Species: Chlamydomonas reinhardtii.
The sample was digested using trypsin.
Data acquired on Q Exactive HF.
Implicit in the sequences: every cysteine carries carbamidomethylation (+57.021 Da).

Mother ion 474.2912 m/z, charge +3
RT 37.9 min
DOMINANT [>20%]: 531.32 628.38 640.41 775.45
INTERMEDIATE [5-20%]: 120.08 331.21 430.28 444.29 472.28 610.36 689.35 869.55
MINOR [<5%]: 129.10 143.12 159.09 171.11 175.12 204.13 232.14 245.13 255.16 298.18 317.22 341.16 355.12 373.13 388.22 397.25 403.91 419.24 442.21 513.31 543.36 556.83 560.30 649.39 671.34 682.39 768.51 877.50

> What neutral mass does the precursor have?
The neutral mass is 1419.852 Da, from (m/z − 1.00728) × 3.

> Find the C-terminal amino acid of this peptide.
Residue: arginine (R).

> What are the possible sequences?
VAASRPAKPLVVGR (confidence 0.90)

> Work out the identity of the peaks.
143.12	a2
171.11	b2
175.12	y1
232.14	y2
331.21	y3
430.28	y4
543.36	y5
640.41	y6
768.51	y7